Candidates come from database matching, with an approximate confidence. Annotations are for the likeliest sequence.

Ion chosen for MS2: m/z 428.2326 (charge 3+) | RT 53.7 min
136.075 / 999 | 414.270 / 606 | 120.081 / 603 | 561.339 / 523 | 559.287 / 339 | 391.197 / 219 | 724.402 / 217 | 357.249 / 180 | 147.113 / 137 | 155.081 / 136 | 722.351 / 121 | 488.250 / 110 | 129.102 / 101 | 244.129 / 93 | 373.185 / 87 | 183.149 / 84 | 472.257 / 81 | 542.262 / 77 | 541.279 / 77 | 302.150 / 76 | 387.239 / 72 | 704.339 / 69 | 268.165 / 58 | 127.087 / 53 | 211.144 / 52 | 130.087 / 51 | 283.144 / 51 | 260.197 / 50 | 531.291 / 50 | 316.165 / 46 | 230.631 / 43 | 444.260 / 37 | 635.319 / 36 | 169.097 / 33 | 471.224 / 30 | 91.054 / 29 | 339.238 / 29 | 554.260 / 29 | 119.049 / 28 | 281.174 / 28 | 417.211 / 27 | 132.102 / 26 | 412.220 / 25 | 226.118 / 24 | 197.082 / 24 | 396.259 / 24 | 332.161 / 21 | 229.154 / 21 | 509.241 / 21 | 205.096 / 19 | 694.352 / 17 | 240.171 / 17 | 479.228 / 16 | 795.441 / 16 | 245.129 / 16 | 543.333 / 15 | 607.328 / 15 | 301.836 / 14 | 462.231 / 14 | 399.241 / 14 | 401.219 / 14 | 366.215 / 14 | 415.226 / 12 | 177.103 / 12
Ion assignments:
y(1) +K	147.11
y(2) +L	260.20
y(3) +P	357.25
y(4) +G	414.27
y(5) +F	561.34
y(5)²⁺	281.17
y(6) +Y	724.40
y(7) +A	795.44
b(2) +DK	244.13
b(3) +F	391.20
b(4) +P	488.25
b(5) +A	559.29
b(6) +Y	722.35
y(1)-H2O	129.10
y(1)-NH3	130.09
y(3)-H2O	339.24
y(4)-H2O	396.26
b(2)-H2O	226.12
b(3)-H2O	373.19
b(4)-NH3	471.22
b(5)-H2O	541.28
b(5)-NH3	542.26
b(6)-H2O	704.34
a(5)	531.29
a(6)	694.35
internal GP-CO	127.09
internal GP	155.08
internal PA	169.10
internal FG-CO	177.10
internal PL-CO	183.15
internal FG	205.10
internal PL	211.14
internal FP	245.13
internal GPL	268.17
internal FGP	302.15
internal FPA	316.17
internal PAY	332.16
internal KFPA	444.26
internal FPAY	479.23
imm(F)	120.08
imm(Y)	136.08
Best match: DKFPAYFGPLK - 99%
Modified residues: none
Elemental formula: C64H91N13O15
Intensity explained: 90%
Cleavages seen: 9 of 10
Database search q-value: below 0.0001
Protein: THO complex subunit 3 (SMACR_04264, A0A8S8ZPG3)
Organism: Sordaria macrospora
Observed mass: 1281.676 Da

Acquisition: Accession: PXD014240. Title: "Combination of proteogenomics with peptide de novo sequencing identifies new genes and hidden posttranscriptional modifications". Organism: Sordaria macrospora. Proteins were digested with trypsin.